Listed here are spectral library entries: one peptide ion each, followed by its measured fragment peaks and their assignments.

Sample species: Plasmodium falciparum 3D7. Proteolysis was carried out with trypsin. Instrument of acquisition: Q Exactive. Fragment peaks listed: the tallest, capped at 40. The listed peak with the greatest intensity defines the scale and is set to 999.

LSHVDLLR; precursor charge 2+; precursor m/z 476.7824
120.080/52
129.065/20
129.103/197
130.086/38
133.001/14
133.112/16
136.076/274
147.113/61
148.695/17
158.093/27 y1-NH3
160.079/23
173.128/30 a2
175.119/125 y1
178.559/19
187.144/46
201.123/36 b2
209.141/50 internal-HV-CO
225.099/117 internal-SH
237.134/32 internal-HV
239.095/55
262.151/175
302.158/47
308.167/31
320.171/37 b3-H2O
334.587/34
338.181/86 b3
343.175/51
343.629/54
392.080/39
401.285/184 y3
516.314/424 y4
605.315/50
615.383/763 y5
752.436/999 y6
757.271/59
839.470/425 y7
Reliability: 99%

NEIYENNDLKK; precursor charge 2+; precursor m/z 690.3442
120.317/19
129.066/18
129.102/89 y1-H2O
130.086/30 y1-NH3
136.076/151 imm. Y
147.113/72 y1
157.838/19
167.323/23
167.857/18
171.077/44
185.056/25
190.675/22
199.072/77
216.098/416 a2
226.082/234 b2-H2O
227.066/39 b2-NH3
242.189/38
244.093/999 b2
249.159/60
275.207/49 y2
293.112/45 internal-YE
317.951/31
337.236/29
339.162/49 b3-H2O
357.177/557 b3
388.291/81 y3
423.696/36
512.259/87 y8^2+
556.722/41
568.798/208 y9^2+
581.911/39
636.231/61
731.411/110 y6
860.451/299 y7
1023.506/843 y8
1136.603/186 y9
1137.597/212 y9 M+1
Reliability: 99%

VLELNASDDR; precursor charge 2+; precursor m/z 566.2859
129.100/266
130.086/69
136.076/103
147.113/136
157.134/105
157.452/42
159.092/148
170.060/75
173.129/111
175.120/249 y1
185.165/852 a2
197.128/53
199.072/54
201.124/97
204.134/49
212.104/45
213.160/525 b2
215.139/198 internal-LE-CO
228.135/90 internal-LN
240.133/120
243.133/85 internal-LE
250.767/61
258.146/83
283.846/59
288.191/62
290.146/410 y2
342.202/347 b3
356.227/91
367.208/54
407.354/70
421.205/65
492.207/185 y4
502.251/152
544.309/186
563.242/220 y5
677.281/433 y6
790.367/698 y7
855.392/305
904.460/217
919.418/999 y8
Reliability: 99%